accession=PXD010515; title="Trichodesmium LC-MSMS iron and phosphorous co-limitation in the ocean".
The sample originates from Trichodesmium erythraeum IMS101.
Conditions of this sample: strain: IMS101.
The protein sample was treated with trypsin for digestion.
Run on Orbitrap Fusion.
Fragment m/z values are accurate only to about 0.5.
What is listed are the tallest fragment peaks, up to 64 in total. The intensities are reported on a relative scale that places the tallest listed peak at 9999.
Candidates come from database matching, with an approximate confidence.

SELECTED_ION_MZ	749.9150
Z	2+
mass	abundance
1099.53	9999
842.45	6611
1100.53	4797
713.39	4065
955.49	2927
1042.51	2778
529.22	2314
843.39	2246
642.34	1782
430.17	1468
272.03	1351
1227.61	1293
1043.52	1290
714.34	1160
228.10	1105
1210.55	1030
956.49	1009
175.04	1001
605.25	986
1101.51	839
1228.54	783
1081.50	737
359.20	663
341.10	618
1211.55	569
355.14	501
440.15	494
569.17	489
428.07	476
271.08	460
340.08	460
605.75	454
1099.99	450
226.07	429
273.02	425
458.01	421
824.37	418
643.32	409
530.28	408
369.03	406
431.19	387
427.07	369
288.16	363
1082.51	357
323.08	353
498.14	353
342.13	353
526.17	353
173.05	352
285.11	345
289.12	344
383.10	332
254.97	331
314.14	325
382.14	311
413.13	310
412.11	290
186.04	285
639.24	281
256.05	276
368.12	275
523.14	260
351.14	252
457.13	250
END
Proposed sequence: GDVQGSIEAIVAALR
Estimated confidence: very high
Modifications: none
Chemical formula: C64H111N19O22
Monoisotopic mass: 1497.8151 Da
Mass error: +0.2 ppm
Backbone bonds with an ion: 13 of 14
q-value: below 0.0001
Protein match: Translation initiation factor IF-2 (infB, Q10XM3)
Protein's organism: Trichodesmium erythraeum
Neutral mass: 1497.815 Da
Order not fixed by the main ion series: G1-D2
Interpreted peaks:
175.04 → y1 +R
288.16 → y2 +L
359.20 → y3 +A
430.17 → y4 +A
529.22 → y5 +V
642.34 → y6 +I
713.39 → y7 +A
842.45 → y8 +E
955.49 → y9 +I
1042.51 → y10 +S
1099.53 → y11 +G
1227.61 → y12 +Q
173.05 → b2 +GD
272.03 → b3 +V
457.13 → b5 +QG
1211.55 → b13
271.08 → y2-NH3
341.10 → y3-H2O
412.11 → y4-H2O
824.37 → y8-H2O
1081.50 → y11-H2O
1210.55 → y12-NH3
605.25 → y12-H2O 2+
382.14 → b4-H2O
383.10 → b4-NH3
440.15 → b5-NH3
526.17 → b6-H2O
639.24 → b7-H2O
431.19 → y4 isotope
530.28 → y5 isotope
643.32 → y6 isotope
714.34 → y7 isotope
843.39 → y8 isotope
956.49 → y9 isotope
1043.52 → y10 isotope
1228.54 → y12 isotope